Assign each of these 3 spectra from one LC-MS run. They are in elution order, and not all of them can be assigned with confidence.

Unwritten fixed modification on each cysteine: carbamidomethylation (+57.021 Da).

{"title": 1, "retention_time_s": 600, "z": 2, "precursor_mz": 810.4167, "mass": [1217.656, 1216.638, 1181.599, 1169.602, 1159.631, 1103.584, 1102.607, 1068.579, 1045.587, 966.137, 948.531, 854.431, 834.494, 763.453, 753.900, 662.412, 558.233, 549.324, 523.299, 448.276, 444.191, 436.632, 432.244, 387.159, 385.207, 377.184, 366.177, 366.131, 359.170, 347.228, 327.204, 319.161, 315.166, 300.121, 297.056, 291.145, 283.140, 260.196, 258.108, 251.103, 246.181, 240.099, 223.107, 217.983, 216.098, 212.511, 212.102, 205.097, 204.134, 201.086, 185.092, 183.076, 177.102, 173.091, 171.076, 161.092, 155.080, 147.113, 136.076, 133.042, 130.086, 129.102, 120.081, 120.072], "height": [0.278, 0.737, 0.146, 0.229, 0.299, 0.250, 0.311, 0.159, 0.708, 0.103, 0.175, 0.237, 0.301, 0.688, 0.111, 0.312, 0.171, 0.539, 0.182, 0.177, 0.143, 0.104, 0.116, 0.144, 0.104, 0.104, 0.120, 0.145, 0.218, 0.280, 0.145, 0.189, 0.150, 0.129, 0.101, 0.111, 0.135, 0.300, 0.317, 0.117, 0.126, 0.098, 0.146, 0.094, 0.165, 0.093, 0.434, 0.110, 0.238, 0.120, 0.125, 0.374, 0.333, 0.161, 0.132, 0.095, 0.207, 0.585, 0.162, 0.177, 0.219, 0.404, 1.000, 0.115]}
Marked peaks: none
Likeliest peptide: unknown

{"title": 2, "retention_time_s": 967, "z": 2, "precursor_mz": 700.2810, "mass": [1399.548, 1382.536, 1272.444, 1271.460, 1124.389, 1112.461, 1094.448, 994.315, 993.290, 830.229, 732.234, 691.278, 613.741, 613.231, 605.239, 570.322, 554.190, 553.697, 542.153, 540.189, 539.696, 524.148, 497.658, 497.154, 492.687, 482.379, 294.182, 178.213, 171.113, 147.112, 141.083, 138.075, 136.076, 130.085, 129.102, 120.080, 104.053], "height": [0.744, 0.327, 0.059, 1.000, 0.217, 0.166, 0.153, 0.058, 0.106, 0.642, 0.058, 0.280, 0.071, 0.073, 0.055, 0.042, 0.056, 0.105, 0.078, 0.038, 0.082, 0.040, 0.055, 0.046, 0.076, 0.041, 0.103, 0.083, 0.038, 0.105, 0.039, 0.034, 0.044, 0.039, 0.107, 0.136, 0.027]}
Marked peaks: none
Likeliest peptide: no reliable match

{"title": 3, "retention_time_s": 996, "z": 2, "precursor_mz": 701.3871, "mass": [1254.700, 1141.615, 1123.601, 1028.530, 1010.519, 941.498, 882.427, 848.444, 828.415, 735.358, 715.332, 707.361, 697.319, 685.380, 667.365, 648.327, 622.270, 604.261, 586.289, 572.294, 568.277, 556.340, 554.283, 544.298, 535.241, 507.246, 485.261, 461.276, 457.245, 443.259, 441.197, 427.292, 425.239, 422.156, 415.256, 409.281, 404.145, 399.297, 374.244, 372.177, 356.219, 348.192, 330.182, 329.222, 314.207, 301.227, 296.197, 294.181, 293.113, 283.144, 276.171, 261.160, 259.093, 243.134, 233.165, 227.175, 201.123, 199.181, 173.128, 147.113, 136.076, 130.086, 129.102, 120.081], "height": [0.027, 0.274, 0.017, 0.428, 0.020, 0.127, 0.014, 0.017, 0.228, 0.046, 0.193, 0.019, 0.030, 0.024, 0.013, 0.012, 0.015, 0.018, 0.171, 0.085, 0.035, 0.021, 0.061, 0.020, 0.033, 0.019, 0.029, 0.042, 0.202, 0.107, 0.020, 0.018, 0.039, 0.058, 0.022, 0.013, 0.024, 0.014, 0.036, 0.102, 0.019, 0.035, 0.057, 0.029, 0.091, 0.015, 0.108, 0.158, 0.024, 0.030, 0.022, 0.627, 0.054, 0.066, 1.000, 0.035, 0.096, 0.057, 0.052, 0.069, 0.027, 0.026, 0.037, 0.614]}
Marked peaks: none
Likeliest peptide: not identified

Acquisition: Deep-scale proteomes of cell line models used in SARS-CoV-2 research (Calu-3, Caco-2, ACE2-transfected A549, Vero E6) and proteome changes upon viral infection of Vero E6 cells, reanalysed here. Digest: trypsin. Run on Orbitrap Fusion Lumos.